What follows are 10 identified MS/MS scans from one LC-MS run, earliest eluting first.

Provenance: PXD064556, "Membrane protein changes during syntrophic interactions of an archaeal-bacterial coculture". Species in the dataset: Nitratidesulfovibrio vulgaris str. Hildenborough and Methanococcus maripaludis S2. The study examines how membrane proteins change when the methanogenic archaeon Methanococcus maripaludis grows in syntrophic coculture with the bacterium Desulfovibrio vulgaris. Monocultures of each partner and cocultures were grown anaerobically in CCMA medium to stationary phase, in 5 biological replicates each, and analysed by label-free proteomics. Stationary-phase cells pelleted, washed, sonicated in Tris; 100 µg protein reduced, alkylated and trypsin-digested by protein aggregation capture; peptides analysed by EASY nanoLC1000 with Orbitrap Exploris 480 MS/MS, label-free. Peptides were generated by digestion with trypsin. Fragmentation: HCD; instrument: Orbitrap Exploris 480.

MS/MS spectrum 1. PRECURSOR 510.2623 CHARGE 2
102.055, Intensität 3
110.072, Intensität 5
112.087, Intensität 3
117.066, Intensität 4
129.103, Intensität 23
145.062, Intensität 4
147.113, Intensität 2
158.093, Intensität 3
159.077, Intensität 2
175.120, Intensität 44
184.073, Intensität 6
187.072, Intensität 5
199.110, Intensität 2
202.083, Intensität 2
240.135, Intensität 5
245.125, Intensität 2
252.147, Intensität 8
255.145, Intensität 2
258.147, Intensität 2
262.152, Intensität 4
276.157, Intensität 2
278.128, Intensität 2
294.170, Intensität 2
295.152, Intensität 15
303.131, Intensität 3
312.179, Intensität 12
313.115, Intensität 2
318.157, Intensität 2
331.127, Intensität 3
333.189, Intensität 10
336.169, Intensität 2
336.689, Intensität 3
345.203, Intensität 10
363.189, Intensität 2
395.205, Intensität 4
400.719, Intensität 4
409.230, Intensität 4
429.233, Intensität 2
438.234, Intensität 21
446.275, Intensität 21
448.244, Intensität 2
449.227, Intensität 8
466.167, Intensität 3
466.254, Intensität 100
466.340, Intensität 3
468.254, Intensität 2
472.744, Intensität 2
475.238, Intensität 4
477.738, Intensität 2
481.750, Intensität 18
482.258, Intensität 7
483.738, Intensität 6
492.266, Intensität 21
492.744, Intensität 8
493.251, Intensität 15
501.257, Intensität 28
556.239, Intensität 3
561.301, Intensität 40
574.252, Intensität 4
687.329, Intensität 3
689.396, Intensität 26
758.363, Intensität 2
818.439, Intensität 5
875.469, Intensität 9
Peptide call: GSGEKDIASR
Match probability: 99%
Mods: none
Calculated mass: 1018.5043 Da
Matched intensity: 53%
Protein: Alanine--tRNA ligase (alaS, P61700)
Fragment annotation: 102.055 is E immonium, 112.087 is R-NH3 immonium, 117.066 is a2, 145.062 is b2, 158.093 is y1-NH3, 159.077 is int AS, 175.120 is y1, 184.073 is b3-H2O, 187.072 is int GE, 202.083 is b3, 240.135 is int EK-H2O, 245.125 is y2-NH3, 258.147 is int EK, 262.152 is y2, 303.131 is a4, 313.115 is b4-H2O, 331.127 is b4, 333.189 is y3, 336.689 is y6-NH3(2+), 345.203 is y6(2+), 400.719 is y7-H2O(2+), 429.233 is y8-H2O(2+), 438.234 is y8(2+), 446.275 is y4, 472.744 is y9-H2O(2+), 481.750 is y9(2+), 501.257 is precursor-H2O(2+), 556.239 is b6-H2O, 561.301 is y5, 574.252 is b6, 687.329 is b7, 689.396 is y6, 758.363 is b8, 818.439 is y7, 875.469 is y8

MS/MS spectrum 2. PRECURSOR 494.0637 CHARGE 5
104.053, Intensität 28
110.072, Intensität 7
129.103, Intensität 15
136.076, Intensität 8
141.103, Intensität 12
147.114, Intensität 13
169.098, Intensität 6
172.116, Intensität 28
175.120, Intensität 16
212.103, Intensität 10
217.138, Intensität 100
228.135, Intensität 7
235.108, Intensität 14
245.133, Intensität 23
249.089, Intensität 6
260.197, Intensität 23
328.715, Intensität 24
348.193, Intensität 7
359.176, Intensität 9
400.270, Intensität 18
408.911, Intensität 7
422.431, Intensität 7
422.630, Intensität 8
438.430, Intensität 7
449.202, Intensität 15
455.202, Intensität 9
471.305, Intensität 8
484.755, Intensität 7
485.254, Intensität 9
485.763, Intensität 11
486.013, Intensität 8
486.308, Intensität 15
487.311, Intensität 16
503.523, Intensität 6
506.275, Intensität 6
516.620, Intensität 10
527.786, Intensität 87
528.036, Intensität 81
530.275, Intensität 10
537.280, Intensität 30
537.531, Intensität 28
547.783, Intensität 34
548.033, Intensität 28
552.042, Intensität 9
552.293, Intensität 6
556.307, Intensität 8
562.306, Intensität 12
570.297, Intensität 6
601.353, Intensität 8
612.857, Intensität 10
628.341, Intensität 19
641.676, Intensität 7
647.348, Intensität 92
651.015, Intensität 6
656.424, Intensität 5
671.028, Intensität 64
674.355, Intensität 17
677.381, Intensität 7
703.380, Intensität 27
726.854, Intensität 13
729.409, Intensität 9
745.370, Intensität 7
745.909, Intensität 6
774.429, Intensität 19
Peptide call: MINPAGPTHGHEIRPSDGKAPKR
Match probability: 99%
Mods: none
Calculated mass: 2465.2710 Da
Matched intensity: 48%
Protein: H(2)/formate:CoB-CoM heterodisulfide,ferredoxin reductase subunit A (hdrA, Q6LWL2)
Fragment annotation: 104.053 is M immonium, 110.072 is H immonium, 141.103 is int PA-CO, 169.098 is int PA, 175.120 is y1, 212.103 is int NP, 217.138 is a2, 228.135 is int IN, 245.133 is b2, 328.715 is y6(2+), 359.176 is b3, 400.270 is y3, 408.911 is y11(3+), 422.431 is y20(5+), 422.630 is y20(5+) isotope, 471.305 is y4, 516.620 is y14(3+), 562.306 is y15(3+), 612.857 is y11(2+), 628.341 is y17(3+), 647.348 is y18(3+), 656.424 is y6, 671.028 is y19(3+), 677.381 is y12(2+), 703.380 is y20(3+), 745.909 is y13(2+), 774.429 is y14(2+)

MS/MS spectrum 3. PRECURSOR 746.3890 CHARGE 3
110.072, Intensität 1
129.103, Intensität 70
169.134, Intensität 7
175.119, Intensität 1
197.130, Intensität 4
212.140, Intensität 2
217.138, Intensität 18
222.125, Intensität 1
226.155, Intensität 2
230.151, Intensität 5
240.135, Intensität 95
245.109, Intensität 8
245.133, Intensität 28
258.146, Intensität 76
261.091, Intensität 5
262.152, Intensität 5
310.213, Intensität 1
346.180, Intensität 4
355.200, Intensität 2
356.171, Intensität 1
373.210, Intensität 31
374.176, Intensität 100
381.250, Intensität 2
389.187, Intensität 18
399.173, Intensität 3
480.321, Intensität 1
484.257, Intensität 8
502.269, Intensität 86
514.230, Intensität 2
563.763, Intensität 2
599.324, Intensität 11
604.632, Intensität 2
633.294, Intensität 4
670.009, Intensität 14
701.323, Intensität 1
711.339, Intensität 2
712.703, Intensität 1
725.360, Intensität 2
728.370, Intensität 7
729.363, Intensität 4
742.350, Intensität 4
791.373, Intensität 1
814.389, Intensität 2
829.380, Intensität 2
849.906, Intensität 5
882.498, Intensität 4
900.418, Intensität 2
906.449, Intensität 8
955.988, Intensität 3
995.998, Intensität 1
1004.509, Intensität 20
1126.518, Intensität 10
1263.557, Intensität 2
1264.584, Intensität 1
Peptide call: TKPVIAVQHHPEASPGPNDSR
Match probability: 90%
Mods: none
Calculated mass: 2236.1349 Da
Matched intensity: 12%
Protein: Carbamoyl phosphate synthase small chain (carA, Q726J4)
Fragment annotation: 110.072 is H immonium, 175.119 is y1, 212.140 is b2-H2O, 230.151 is b2, 262.152 is y2, 563.763 is y11(2+), 670.009 is y19(3+), 712.703 is y20(3+), 742.350 is y7, 814.389 is y15(2+), 829.380 is y8, 849.906 is y16(2+), 900.418 is y9, 906.449 is y17(2+), 955.988 is y18(2+), 995.998 is y19-NH3(2+), 1004.509 is y19(2+), 1126.518 is y11

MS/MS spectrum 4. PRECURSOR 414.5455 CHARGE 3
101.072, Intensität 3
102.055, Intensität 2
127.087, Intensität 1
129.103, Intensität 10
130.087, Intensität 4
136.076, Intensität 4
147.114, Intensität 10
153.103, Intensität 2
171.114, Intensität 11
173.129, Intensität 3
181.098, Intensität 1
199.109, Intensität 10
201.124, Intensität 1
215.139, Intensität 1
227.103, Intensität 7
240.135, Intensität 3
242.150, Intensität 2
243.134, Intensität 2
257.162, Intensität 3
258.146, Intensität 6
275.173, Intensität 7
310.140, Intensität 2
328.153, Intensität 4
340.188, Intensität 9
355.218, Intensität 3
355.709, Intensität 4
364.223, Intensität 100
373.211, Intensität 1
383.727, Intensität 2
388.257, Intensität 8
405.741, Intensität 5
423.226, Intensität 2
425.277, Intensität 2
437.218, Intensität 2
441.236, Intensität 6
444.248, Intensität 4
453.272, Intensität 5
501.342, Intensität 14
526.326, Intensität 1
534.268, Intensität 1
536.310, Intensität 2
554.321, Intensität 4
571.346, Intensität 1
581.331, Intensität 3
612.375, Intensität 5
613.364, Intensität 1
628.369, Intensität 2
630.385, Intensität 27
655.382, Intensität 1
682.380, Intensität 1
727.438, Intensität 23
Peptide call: AHDLPYTPAEK
Match probability: 90%
Mods: none
Calculated mass: 1240.6088 Da
Matched intensity: 13%
Protein: Alanine dehydrogenase (ald, Q6LX40)
Fragment annotation: 102.055 is E immonium, 129.103 is y1-H2O, 130.087 is y1-NH3, 136.076 is Y immonium, 147.114 is y1, 258.146 is y2-H2O, 437.218 is b4, 444.248 is y4, 534.268 is b5

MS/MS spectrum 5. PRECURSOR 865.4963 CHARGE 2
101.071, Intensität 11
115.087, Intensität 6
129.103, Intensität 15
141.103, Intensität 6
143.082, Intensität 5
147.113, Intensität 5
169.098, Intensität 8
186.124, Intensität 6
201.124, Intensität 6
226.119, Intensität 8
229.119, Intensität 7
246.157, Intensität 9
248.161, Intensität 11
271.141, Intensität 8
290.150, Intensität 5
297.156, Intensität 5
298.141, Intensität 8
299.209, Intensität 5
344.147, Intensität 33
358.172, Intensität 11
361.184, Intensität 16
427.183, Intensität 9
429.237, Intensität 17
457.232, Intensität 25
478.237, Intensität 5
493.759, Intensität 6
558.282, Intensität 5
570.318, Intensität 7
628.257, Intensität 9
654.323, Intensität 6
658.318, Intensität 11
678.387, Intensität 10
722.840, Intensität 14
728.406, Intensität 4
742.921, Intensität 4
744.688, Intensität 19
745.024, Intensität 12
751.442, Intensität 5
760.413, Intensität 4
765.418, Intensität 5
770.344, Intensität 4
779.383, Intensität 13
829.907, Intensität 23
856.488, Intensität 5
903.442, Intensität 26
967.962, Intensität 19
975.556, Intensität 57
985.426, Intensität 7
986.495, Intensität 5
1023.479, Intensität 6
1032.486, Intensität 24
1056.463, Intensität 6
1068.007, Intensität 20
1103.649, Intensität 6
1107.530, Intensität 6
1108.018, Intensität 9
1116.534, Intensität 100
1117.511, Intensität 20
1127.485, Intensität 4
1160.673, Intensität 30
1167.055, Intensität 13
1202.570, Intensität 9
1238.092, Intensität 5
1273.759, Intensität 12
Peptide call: VEDIIGKPLSPYAVTK
Match probability: 99%
Mods: none
Calculated mass: 1728.9662 Da
Matched intensity: 33%
Protein: NAD-dependent epimerase/dehydratase family protein (DVU_0319, Q72F95)
Fragment annotation: 129.103 is y1-H2O, 147.113 is y1, 201.124 is a2, 229.119 is b2, 248.161 is y2, 299.209 is int IGK, 344.147 is b3, 429.237 is a4, 457.232 is b4, 570.318 is b5, 678.387 is y6, 742.921 is y14-NH3(2+), 751.442 is y14(2+), 765.418 is y7, 856.488 is precursor-H2O(2+), 975.556 is y9, 1103.649 is y10, 1160.673 is y11, 1273.759 is y12
Probably mixed in: AAQSPQASEDAATPAEEFTLEAEEPEKRDDRA (4+), giving 143.082 is b2, 246.157 is y2, 271.141 is b3, 358.172 is b4, 361.184 is y3, 654.323 is b7, 760.413 is y6, 985.426 is b10, 1056.463 is b11

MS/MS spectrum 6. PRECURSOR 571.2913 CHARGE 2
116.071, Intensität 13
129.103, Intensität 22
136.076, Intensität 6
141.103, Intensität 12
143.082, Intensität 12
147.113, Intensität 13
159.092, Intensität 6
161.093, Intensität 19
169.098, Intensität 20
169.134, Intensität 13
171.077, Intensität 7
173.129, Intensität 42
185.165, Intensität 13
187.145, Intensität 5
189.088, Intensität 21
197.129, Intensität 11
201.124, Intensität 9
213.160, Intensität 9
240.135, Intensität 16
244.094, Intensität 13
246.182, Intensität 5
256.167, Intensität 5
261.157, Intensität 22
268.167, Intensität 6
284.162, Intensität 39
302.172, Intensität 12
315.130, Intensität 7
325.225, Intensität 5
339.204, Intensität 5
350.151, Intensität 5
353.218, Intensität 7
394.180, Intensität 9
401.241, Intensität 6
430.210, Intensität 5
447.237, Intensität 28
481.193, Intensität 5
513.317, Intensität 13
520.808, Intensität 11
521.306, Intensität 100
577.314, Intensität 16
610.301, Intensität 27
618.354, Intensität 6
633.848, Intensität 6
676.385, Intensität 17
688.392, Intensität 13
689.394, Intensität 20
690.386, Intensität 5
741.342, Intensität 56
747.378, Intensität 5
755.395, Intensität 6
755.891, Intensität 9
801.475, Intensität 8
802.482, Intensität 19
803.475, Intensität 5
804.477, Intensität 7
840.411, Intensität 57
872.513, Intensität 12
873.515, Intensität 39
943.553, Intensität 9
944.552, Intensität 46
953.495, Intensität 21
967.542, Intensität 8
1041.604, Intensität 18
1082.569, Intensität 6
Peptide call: STIVMYWNK
Match probability: 99%
Mods: none
Calculated mass: 1140.5638 Da
Matched intensity: 38%
Protein: ABC transporter, periplasmic substrate-binding protein (DVU_3162, Q725I7)
Fragment annotation: 129.103 is y1-H2O, 136.076 is Y immonium, 147.113 is y1, 159.092 is W immonium, 161.093 is a2, 171.077 is b2-H2O, 189.088 is b2, 261.157 is y2, 284.162 is b3-H2O, 302.172 is b3, 394.180 is int VMY, 401.241 is b4, 430.210 is y3-NH3, 447.237 is y3, 481.193 is int MYW, 610.301 is y4, 741.342 is y5, 840.411 is y6, 953.495 is y7
Probably mixed in: VPAALAEELVK (2+), giving 197.129 is b2, 246.182 is y2, 268.167 is b3, 339.204 is b4, 688.392 is y6, 801.475 is y7, 872.513 is y8, 943.553 is y9

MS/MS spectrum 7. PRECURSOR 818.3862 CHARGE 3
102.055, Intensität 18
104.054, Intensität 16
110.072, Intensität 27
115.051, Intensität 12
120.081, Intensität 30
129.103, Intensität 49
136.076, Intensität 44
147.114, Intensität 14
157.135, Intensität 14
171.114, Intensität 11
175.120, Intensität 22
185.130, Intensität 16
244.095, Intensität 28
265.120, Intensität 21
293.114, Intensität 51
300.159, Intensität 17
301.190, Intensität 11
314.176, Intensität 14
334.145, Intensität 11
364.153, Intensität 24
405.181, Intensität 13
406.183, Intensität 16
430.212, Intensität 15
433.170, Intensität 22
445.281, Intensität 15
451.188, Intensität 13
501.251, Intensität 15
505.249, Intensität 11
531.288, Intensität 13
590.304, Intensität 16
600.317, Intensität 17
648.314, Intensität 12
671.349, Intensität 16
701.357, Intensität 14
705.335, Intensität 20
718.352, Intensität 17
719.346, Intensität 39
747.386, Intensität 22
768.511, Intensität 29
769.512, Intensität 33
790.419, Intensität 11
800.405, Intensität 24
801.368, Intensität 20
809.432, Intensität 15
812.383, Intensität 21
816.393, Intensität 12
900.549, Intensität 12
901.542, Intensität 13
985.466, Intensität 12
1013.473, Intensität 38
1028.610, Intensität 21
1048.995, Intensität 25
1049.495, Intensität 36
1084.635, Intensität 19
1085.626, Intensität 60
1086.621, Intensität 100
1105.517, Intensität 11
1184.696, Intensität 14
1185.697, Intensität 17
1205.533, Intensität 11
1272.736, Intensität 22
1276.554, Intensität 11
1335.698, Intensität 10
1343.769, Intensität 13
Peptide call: GGELAGGLNTLGHAWEEDDGDLAR
Match probability: 90%
Mods: none
Calculated mass: 2452.1255 Da
Matched intensity: 18%
Protein: Histidine kinase A domain protein (DVU_2964, Q726Z2)
Fragment annotation: 102.055 is E immonium, 110.072 is H immonium, 115.051 is b2, 175.120 is y1, 244.095 is b3, 531.288 is y5, 812.383 is precursor-H2O(3+), 1013.473 is y19(2+), 1048.995 is y20(2+), 1049.495 is y20(2+) isotope, 1276.554 is y11

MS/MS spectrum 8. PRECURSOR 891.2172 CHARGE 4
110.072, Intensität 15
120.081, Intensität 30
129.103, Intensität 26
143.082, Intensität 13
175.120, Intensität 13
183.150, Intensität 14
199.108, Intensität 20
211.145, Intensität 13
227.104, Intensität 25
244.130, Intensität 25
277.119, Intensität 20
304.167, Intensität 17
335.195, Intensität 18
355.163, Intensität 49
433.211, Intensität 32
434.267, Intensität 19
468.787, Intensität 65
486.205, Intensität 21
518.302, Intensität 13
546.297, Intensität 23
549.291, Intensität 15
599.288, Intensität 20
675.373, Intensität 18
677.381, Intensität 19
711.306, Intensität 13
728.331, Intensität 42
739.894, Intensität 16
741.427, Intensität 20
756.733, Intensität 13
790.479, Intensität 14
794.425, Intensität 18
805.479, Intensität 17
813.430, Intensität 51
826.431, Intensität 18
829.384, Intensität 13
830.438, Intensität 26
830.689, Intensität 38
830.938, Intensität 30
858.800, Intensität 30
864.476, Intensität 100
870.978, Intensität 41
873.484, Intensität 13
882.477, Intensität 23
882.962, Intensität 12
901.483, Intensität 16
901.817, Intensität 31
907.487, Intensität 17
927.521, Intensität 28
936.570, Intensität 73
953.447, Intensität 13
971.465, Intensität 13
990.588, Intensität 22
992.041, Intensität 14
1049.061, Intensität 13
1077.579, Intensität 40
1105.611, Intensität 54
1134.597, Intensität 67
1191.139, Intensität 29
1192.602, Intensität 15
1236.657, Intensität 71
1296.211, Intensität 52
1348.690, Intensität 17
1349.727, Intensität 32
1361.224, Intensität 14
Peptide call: AATPEQMLEPLLNGNEIMQHTGLHPGPQVGLIR
Match probability: 90%
Mods: none
Calculated mass: 3560.8232 Da
Matched intensity: 57%
Protein: HD domain protein (DVU_2903, Q727F2)
Fragment annotation: 110.072 is H immonium, 143.082 is b2, 175.120 is y1, 183.150 is int PL-CO, 199.108 is int TP, 211.145 is int PL, 227.104 is int PE, 244.130 is b3, 355.163 is int PEQ, 468.787 is y9(2+), 486.205 is int PEQM, 599.288 is int PEQML, 728.331 is int PEQMLE, 741.427 is y14(2+), 756.733 is y21(3+), 794.425 is y22(3+), 830.438 is y30(4+), 830.689 is y30(4+) isotope, 830.938 is y30(4+) 2nd isotope, 864.476 is y24(3+), 870.978 is y16(2+), 907.487 is y25(3+), 927.521 is y17(2+), 936.570 is y9, 953.447 is b9-H2O, 971.465 is b9, 992.041 is y18(2+), 1049.061 is y19(2+), 1077.579 is y20(2+), 1134.597 is y21(2+), 1191.139 is y22(2+), 1296.211 is y24(2+)

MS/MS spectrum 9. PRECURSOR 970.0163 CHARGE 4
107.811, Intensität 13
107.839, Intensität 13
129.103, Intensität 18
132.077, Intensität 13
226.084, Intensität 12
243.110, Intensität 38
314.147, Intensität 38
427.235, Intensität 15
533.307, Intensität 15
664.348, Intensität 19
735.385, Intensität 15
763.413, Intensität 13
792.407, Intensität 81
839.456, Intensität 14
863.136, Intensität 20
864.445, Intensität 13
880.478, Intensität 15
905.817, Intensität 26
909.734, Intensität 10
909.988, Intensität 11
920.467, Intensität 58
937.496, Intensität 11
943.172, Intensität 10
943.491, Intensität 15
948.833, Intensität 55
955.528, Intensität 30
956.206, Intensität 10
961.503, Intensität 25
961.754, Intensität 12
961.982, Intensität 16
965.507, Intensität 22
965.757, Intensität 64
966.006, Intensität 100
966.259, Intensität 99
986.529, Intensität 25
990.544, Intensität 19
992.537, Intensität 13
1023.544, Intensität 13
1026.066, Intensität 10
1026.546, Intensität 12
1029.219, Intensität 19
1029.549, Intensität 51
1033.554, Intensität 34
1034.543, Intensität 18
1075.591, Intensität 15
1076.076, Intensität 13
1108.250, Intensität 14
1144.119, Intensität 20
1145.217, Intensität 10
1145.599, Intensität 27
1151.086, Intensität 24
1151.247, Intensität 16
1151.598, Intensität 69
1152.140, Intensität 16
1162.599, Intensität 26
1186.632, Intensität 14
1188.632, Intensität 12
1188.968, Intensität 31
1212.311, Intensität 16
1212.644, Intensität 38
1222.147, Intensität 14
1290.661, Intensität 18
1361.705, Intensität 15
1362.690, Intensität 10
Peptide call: NQALQGEKVVTEAVNAIREVHTQAQELQGAMSTLGR
Match probability: 90%
Mods: none
Calculated mass: 3875.9912 Da
Matched intensity: 72%
Protein: Methyl-accepting chemotaxis protein (DVU_3082, Q726M4)
Fragment annotation: 226.084 is b2-NH3, 243.110 is b2, 314.147 is b3, 427.235 is b4, 533.307 is y5, 664.348 is y6, 735.385 is y7, 792.407 is y8, 839.456 is b23(3+), 863.136 is b24(3+), 864.445 is y16(2+), 905.817 is b25(3+), 920.467 is y9, 937.496 is y26(3+), 948.833 is b26(3+), 965.507 is precursor-H2O(4+), 965.757 is precursor-NH3(4+), 966.006 is precursor-NH3(4+) isotope, 966.259 is precursor-NH3(4+) 2nd isotope, 986.529 is b27(3+), 1026.066 is b19(2+), 1029.219 is b28(3+), 1029.549 is b28(3+) isotope, 1033.554 is y10, 1075.591 is b20(2+), 1108.250 is y31(3+), 1144.119 is b21(2+), 1151.598 is b11-NH3, 1162.599 is y11, 1188.632 is y33(3+), 1188.968 is y33(3+) isotope, 1212.311 is y34(3+), 1212.644 is y34(3+) isotope, 1290.661 is y12, 1361.705 is y13

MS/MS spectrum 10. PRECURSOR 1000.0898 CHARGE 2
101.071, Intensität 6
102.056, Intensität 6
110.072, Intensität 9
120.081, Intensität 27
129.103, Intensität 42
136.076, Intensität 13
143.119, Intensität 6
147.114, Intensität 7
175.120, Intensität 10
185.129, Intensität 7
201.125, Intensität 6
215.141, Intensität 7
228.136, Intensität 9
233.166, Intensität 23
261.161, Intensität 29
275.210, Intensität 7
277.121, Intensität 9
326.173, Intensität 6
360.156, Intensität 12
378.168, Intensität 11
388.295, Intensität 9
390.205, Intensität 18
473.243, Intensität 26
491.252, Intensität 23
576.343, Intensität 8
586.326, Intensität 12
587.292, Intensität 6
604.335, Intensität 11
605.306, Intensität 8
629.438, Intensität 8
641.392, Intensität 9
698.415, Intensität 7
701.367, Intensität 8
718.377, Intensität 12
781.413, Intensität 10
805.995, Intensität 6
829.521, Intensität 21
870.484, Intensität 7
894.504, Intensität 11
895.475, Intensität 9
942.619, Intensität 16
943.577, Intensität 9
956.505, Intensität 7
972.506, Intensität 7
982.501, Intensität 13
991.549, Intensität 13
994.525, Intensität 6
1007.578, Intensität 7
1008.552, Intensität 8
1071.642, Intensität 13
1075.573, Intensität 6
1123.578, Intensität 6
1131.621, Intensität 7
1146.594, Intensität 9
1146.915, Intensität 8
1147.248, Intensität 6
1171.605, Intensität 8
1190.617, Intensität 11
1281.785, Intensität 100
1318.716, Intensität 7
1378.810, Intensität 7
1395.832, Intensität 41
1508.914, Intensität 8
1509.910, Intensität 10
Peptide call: IFETLNPLEIAEQILKK
Match probability: 99%
Mods: none
Calculated mass: 1998.1401 Da
Matched intensity: 67%
Protein: Ribosome maturation protein SDO1 (MMP0250, Q6M0M0)
Fragment annotation: 101.071 is Q immonium, 102.056 is E immonium, 120.081 is F immonium, 129.103 is y1-H2O, 147.114 is y1, 185.129 is int IA, 215.141 is int TL, 228.136 is int LN, 233.166 is a2, 261.161 is b2, 275.210 is y2, 277.121 is int FE, 360.156 is int FET-H2O, 378.168 is int FET, 388.295 is y3, 390.205 is b3, 473.243 is b4-H2O, 491.252 is b4, 576.343 is a5, 586.326 is b5-H2O, 604.335 is b5, 629.438 is y5, 641.392 is y11(2+), 698.415 is y12(2+), 718.377 is b6, 829.521 is y7, 1071.642 is y9, 1281.785 is y11, 1378.810 is y12-NH3, 1395.832 is y12, 1508.914 is y13, 1509.910 is y13 isotope